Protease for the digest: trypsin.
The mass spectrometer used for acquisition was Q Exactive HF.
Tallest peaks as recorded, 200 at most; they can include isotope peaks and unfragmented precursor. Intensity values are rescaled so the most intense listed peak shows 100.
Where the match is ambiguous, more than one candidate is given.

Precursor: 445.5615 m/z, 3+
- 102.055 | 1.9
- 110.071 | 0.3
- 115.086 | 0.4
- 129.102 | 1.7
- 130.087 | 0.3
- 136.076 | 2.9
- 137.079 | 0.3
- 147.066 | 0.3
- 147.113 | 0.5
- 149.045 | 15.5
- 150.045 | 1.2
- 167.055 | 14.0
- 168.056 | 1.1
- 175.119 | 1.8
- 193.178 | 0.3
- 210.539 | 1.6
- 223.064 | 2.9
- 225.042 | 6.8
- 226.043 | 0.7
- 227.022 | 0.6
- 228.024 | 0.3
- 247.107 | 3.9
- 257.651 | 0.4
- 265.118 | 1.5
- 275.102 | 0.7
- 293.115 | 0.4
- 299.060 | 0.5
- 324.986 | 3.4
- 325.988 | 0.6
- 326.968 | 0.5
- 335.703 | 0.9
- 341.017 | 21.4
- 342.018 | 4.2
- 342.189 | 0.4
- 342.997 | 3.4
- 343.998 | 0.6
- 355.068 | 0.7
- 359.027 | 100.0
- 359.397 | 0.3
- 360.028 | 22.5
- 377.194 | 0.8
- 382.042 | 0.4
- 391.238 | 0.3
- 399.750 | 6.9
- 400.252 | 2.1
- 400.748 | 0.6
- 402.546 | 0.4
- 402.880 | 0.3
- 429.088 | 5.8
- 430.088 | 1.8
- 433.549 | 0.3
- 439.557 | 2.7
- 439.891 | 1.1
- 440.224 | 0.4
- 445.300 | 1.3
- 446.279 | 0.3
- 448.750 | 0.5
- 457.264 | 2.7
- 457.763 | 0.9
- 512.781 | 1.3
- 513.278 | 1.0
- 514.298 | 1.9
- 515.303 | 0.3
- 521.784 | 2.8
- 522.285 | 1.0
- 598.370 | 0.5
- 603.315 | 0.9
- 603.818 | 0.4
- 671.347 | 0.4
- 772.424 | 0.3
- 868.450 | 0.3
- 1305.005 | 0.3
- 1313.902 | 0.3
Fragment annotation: y6(2+) = 399.75 | Imm-Y = 136.08 | y8(2+) = 521.78 | p-H2O(3+) = 439.56 | y7(2+) = 457.26 | y6(2+) 13C = 400.25 | a1 = 102.06 | y4 = 514.30 | y1 = 175.12 | a2 = 265.12 | y8-H2O(2+) = 512.78 | p-H2O(3+) 13C = 439.89 | y8-H2O(2+) 13C = 513.28 | y8(2+) 13C = 522.29 | y5(2+) = 335.70 | y7(2+) 13C = 457.76 | y9(2+) = 603.32 | b2-H2O = 275.10 | y7-NH3(2+) = 448.75 | p-H2O(3+) 13C2 = 440.22 | y9(3+) = 402.55 | y9(2+) 13C = 603.82 | y4(2+) = 257.65 | b2 = 293.12 | y4 13C = 515.30 | Imm-Y 13C = 137.08 | y6-NH3(2+) = 391.24 | y9(3+) 13C = 402.88
Sequence: EYEDKRPLER (confidence 0.90)
Molecular formula: C57H91N17O20
Mass error: +0.0 ppm
Share of listed intensity explained: 15%
Measured neutral mass: 1333.663 Da
Order not fixed by the main ion series: P7-E9